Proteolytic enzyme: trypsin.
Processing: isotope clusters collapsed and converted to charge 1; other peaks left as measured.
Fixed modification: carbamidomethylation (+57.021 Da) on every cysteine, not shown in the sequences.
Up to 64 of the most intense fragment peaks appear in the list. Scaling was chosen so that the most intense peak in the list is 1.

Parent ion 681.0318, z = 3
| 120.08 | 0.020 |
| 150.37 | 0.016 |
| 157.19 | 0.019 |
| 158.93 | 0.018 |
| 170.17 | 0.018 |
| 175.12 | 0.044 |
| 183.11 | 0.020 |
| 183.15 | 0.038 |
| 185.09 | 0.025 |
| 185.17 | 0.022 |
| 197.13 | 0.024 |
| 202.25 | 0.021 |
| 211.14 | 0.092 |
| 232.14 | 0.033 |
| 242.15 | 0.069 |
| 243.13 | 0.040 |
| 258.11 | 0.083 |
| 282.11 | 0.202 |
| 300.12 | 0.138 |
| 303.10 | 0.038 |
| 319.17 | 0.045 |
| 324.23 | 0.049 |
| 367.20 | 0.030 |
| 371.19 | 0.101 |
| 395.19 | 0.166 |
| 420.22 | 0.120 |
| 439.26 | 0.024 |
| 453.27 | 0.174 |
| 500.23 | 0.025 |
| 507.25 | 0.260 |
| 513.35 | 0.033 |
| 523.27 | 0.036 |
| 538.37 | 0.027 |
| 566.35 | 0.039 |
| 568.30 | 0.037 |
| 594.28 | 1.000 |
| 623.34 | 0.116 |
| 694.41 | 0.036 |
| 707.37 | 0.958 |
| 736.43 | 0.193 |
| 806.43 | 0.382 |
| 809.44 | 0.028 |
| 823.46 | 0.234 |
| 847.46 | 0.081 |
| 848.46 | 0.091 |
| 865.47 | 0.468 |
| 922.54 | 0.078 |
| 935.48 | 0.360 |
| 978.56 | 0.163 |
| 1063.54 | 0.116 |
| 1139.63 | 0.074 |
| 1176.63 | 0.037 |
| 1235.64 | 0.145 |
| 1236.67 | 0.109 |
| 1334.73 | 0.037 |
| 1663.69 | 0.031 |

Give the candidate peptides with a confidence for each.
DPSLPLLELQEVLSSTSGR
How sure: 0.99

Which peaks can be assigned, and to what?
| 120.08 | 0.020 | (none)
| 150.37 | 0.016 | (none)
| 157.19 | 0.019 | (none)
| 158.93 | 0.018 | (none)
| 170.17 | 0.018 | (none)
| 175.12 | 0.044 | (y1+)
| 183.11 | 0.020 | (none)
| 183.15 | 0.038 | (int. LP-CO)
| 185.09 | 0.025 | (a2+)
| 185.17 | 0.022 | (none)
| 197.13 | 0.024 | (none)
| 202.25 | 0.021 | (none)
| 211.14 | 0.092 | (int. LP)
| 232.14 | 0.033 | (y2+)
| 242.15 | 0.069 | (int. LQ)
| 243.13 | 0.040 | (int. LE)
| 258.11 | 0.083 | (int. QE)
| 282.11 | 0.202 | (b3-H2O+)
| 300.12 | 0.138 | (b3+)
| 303.10 | 0.038 | (none)
| 319.17 | 0.045 | (y3+)
| 324.23 | 0.049 | (int. LPL)
| 367.20 | 0.030 | (none)
| 371.19 | 0.101 | (int. ELQ)
| 395.19 | 0.166 | (b4-H2O+)
| 420.22 | 0.120 | (y4+)
| 439.26 | 0.024 | (none)
| 453.27 | 0.174 | (int. PLLE)
| 500.23 | 0.025 | (none)
| 507.25 | 0.260 | (y5+)
| 513.35 | 0.033 | (none)
| 523.27 | 0.036 | (y10-H2O++)
| 538.37 | 0.027 | (none)
| 566.35 | 0.039 | (int. PLLEL)
| 568.30 | 0.037 | (none)
| 594.28 | 1.000 | (y6+)
| 623.34 | 0.116 | (b6+)
| 694.41 | 0.036 | (none)
| 707.37 | 0.958 | (y7+)
| 736.43 | 0.193 | (b7+)
| 806.43 | 0.382 | (y8+)
| 809.44 | 0.028 | (none)
| 823.46 | 0.234 | (none)
| 847.46 | 0.081 | (b8-H2O+)
| 848.46 | 0.091 | (none)
| 865.47 | 0.468 | (b8+)
| 922.54 | 0.078 | (none)
| 935.48 | 0.360 | (y9+)
| 978.56 | 0.163 | (b9+)
| 1063.54 | 0.116 | (y10+)
| 1139.63 | 0.074 | (none)
| 1176.63 | 0.037 | (y11+)
| 1235.64 | 0.145 | (b11+)
| 1236.67 | 0.109 | (none)
| 1334.73 | 0.037 | (b12+)
| 1663.69 | 0.031 | (none)

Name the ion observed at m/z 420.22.
Peak m/z 420.22 -> y4+: the last 4 residues (TSGR), charge 1+.

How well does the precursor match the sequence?
That is an error of -0.2 ppm, since the calculated m/z is 681.0319.